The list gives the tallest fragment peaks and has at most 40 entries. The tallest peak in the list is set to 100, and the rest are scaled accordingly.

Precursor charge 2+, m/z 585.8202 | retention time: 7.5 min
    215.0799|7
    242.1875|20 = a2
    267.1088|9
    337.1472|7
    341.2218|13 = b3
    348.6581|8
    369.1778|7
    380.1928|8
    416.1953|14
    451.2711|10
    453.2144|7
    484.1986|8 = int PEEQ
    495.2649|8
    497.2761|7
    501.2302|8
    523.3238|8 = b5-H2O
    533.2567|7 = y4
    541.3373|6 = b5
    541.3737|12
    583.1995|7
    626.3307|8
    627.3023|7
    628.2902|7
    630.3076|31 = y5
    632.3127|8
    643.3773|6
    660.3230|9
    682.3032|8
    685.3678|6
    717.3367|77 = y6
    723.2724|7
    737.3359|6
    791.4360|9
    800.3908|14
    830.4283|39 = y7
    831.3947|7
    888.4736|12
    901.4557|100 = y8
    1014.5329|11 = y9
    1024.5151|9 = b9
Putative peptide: [Carbamidomethyl]-VLAISPEEQK
Probability correct: 0.85
Chemical formula: C51H87N13O18 | Calculated mass: 1169.6292 Da | Explained intensity: 59% | Protein's organism: Mus musculus | Neutral mass: 1169.626 Da | Order taken from the database: E7-Q9

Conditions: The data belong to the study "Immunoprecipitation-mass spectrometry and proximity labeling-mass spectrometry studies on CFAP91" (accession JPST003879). The sample was prepared from Mus musculus. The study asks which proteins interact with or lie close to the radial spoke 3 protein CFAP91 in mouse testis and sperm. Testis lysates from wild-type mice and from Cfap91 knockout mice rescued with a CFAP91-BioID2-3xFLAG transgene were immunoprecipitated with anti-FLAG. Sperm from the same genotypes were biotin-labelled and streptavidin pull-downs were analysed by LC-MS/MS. Enzyme used for proteolysis: trypsin.